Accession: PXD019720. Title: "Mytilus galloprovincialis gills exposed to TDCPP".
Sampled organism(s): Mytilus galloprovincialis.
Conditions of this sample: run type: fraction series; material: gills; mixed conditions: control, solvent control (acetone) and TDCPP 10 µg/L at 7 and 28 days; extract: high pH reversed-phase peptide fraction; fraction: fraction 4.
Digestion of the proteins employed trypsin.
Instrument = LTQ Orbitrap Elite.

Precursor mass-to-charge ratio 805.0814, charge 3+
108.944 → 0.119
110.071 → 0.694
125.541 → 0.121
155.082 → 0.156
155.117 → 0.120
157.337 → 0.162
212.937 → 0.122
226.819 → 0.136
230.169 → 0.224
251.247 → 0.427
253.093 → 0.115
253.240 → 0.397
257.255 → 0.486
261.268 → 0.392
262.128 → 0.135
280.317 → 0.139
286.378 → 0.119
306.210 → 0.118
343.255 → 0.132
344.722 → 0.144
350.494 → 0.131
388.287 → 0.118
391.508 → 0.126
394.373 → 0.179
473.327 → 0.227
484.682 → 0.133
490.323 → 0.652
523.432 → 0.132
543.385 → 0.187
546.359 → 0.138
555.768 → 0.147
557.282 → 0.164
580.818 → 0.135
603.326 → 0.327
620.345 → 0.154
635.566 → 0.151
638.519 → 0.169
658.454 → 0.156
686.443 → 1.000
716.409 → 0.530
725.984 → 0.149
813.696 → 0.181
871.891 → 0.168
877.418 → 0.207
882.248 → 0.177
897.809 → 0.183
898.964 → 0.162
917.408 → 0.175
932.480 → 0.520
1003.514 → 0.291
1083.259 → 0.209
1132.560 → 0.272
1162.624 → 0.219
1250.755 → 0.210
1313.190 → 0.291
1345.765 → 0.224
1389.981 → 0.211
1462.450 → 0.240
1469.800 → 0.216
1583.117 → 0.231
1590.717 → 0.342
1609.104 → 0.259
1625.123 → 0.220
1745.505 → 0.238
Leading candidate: [TMT6plex]-IFPVHDLDDEATDIPMSIR, firm
PTMs: a TMT 6/10/11-plex tag on the N-terminus
Error: +1.1 ppm
Matched intensity: 33%
Bonds covered: 9 of 18
Order not shown by the fragments: P3-V4, D6-D9, T12-D13, P15-R19
Peak labels:
110.07 → immonium H
230.17 → intact tag
343.26 → b1
490.32 → b2
603.33 → y5
686.44 → b4
716.41 → y6
932.48 → y8
1003.51 → y9
1132.56 → y10
1590.72 → y14